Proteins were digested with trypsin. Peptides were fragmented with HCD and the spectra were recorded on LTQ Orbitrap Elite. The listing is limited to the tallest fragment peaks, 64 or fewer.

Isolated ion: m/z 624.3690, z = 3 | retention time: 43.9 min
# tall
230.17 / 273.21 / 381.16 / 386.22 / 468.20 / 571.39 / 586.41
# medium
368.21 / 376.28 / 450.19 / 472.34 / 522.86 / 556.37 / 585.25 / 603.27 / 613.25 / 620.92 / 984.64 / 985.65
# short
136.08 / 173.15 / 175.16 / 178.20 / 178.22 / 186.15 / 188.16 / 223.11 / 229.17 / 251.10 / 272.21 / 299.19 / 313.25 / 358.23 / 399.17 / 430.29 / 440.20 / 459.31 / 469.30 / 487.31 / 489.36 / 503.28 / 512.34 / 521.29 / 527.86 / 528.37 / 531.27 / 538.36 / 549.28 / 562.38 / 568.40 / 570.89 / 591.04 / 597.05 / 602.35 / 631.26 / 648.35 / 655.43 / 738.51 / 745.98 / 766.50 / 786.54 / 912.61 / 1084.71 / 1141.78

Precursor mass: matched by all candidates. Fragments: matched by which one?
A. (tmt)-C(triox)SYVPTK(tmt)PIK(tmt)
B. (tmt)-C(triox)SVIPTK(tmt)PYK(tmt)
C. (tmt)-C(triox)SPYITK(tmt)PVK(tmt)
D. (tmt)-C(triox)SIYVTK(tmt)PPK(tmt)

A = (tmt)-C(triox)SYVPTK(tmt)PIK(tmt).

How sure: fairly confident
Explained peaks: Imm-Y at 136.08 | internal SY-CO at 223.11 | tag ion at 230.17 | internal SY at 251.10 | y(1)+ at 376.28 | b(1)+ at 381.16 | a(2)+ at 440.20 | b(2)-H2O+ at 450.19 | internal TK(tmt) at 459.31 | b(2)+ at 468.20 | y(4)++ at 472.34 | y(2)+ at 489.36 | y(5)++ at 522.86 | internal PTK(tmt)-H2O at 538.36 | internal PTK(tmt) at 556.37 | y(6)-H2O++ at 562.38 | y(3)-H2O+ at 568.40 | y(6)++ at 571.39 | y(3)+ at 586.41 | a(3)+ at 603.27 | b(3)-H2O+ at 613.25 | y(7)++ at 620.92 | b(3)+ at 631.26 | internal VPTK(tmt) at 655.43 | y(9)++ at 745.98 | internal PTK(tmt)PI at 766.50 | y(6)+ at 1141.78